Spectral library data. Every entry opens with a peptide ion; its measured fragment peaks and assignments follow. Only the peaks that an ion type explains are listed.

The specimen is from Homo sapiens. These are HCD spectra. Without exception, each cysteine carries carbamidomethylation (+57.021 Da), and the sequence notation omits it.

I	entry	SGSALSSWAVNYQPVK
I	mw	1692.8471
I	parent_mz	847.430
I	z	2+
130.086,0.051 <y1-NH3>
136.075,0.044 <imm. Y>
145.060,0.037 <b2>
147.112,0.176 <y1>
197.128,0.037 <int PV>
201.123,0.050 <int LS>
214.082,0.296 <b3-H2O>
232.092,0.221 <b3>
272.160,0.036 <int SAL>
285.118,0.584 <b4-H2O>
292.129,0.161 <int YQ>
303.129,0.381 <b4>
343.233,0.855 <y3>
388.217,0.296 <a5>
398.202,0.190 <b5-H2O>
416.213,0.248 <b5>
453.280,0.079 <y4-H2O>
454.265,0.217 <y4-NH3>
471.291,0.134 <y4>
485.233,0.140 <b6-H2O>
503.249,0.079 <b6>
572.268,0.038 <b7-H2O>
634.358,0.157 <y5>
731.369,0.035 <y6-NH3>
748.394,0.488 <y6>
918.501,0.719 <y8>
1104.579,0.522 <y9>
1191.608,0.476 <y10>
1278.645,1.000 <y11>
1391.727,0.173 <y12>
//
Estimated confidence: high, 99%

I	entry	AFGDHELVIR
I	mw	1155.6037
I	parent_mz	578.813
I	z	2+
110.072,0.240 <imm. H>
120.082,0.702 <imm. F>
158.093,0.072 <y1-NH3>
175.120,0.559 <y1>
185.166,0.032 <int LV-CO>
191.119,0.901 <a2>
213.161,0.035 <int LV>
219.114,0.274 <b2>
253.094,0.048 <int DH>
267.110,0.073 <int HE>
271.178,0.106 <y2-NH3>
276.136,0.078 <b3>
288.205,0.218 <y2>
310.116,0.116 <int GDH>
320.126,0.070 <int FGD>
383.734,0.680 <y6²⁺>
387.274,0.259 <y3>
391.164,0.042 <b4>
432.247,0.066 <y7-H2O²⁺>
439.160,0.094 <int GDHE>
441.248,0.142 <y7²⁺>
457.186,0.038 <int FGDH>
460.754,0.195 <y8-H2O²⁺>
469.759,0.850 <y8²⁺>
479.264,0.048 <int HELV>
500.358,0.635 <y4>
528.225,0.148 <b5>
534.292,0.107 <y9-H2O²⁺>
543.294,0.863 <y9²⁺>
569.807,0.177 <precursor-H2O²⁺>
611.391,0.056 <y5-H2O>
629.402,0.848 <y5>
657.268,0.140 <b6>
766.461,0.708 <y6>
770.351,0.151 <b7>
869.420,0.145 <b8>
881.492,0.149 <y7>
920.500,0.064 <y8-H2O>
938.511,1.000 <y8>
1085.586,0.043 <y9>
//
Estimated confidence: high, 99%

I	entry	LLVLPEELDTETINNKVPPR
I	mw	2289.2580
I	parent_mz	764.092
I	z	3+
175.119,0.164 <y1>
183.150,0.063 <int LP-CO>
185.165,0.120 <int LV-CO>
187.145,0.095 <int TI-CO>
199.108,0.152 <int PE-CO>
199.181,0.524 <a2>
211.145,0.042 <int LP>
213.160,0.075 <int LV>
215.139,0.097 <int TI>
217.082,0.042 <int DT>
227.103,0.256 <int PE>
227.176,0.915 <b2>
231.098,0.043 <int TE>
255.145,0.060 <y2-NH3>
272.173,0.042 <y2>
326.244,0.371 <b3>
351.215,0.049 <y3-H2O>
352.197,0.042 <y3-NH3>
356.145,0.295 <int PEE>
369.225,1.000 <y3>
468.293,0.150 <y4>
469.230,0.117 <int LPEE>
584.259,0.143 <int PEELD>
710.436,0.059 <y6>
748.910,0.039 <y13²⁺>
813.435,0.058 <y14²⁺>
824.476,0.132 <y7>
917.475,0.042 <y16-H2O²⁺>
926.478,0.195 <y16²⁺>
937.557,0.124 <y8>
983.024,0.050 <y17²⁺>
1038.605,0.131 <y9>
1167.650,0.089 <y10>
1268.692,0.147 <y11>
1383.726,0.208 <y12>
1496.818,0.077 <y13>
//
Estimated confidence: high, 99%

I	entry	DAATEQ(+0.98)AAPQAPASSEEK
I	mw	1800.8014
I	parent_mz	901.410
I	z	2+
129.102,0.132 <y1-H2O>
147.113,0.163 <y1>
159.076,0.059 <a2>
187.071,0.178 <b2>
213.087,0.091 <int TE-H2O>
226.118,0.168 <int PQ>
231.097,0.090 <int TE>
241.081,0.074 <int EQ(+0.98)-H2O>
258.108,0.261 <b3>
259.092,0.065 <int EQ(+0.98)>
276.154,0.057 <y2>
297.156,0.168 <int APQ>
330.130,0.087 <int EQ(+0.98)A>
341.146,0.199 <b4-H2O>
359.156,0.129 <b4>
360.139,0.101 <int TEQ(+0.98)>
431.176,0.090 <int ATEQ(+0.98)>
470.187,0.159 <b5-H2O>
472.202,0.098 <int PASSE>
492.228,0.087 <y4>
579.261,0.166 <y5>
599.229,0.131 <b6-H2O>
601.244,0.108 <int PASSEE>
617.241,0.072 <b6>
670.265,0.146 <b7-H2O>
688.279,0.107 <b7>
729.342,0.107 <y7-H2O>
747.351,0.831 <y7>
818.388,0.393 <y8>
946.451,0.067 <y9>
1043.499,1.000 <y10>
1114.532,0.176 <y11>
1185.574,0.110 <y12>
1314.611,0.103 <y13>
//
Estimated confidence: high, 99%